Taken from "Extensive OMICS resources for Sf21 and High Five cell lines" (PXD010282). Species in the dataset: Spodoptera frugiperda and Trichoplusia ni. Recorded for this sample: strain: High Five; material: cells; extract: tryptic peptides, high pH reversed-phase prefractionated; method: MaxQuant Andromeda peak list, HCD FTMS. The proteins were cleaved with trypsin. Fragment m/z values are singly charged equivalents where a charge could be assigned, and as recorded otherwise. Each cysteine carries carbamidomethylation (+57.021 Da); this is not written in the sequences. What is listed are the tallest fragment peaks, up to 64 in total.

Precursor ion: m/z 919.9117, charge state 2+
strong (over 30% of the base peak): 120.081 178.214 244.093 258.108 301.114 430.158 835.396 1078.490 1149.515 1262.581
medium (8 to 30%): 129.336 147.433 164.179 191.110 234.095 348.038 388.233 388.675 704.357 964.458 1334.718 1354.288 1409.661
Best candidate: [Carbamyl]-EAGEFLANEMGQMVNR
Est. probability: 90%
Other candidates: none in contention
Molecular formula: C75H119N23O27S2
Calculated mass: 1837.8087 Da
Bonds covered: 9 of 15
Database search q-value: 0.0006
Protein: Glycerol-3-phosphate dehydrogenase (LOC113493170, A0A7E5VEY1)
Position in protein: 604-619
Protein's organism: Trichoplusia ni
Measured neutral mass: 1837.809 Da
Stretches of unproven order: E1-A2, N8-E9, G11-M13, V14-R16
Peak labels: 120.081 imm(F) | 244.093 b2 | 258.108 internal AGE | 301.114 b3 | 388.233 y3 | 430.158 b4 | 704.357 y6 | 835.396 y7 | 1078.490 y9 | 1149.515 y10 | 1262.581 y11 | 1409.661 y12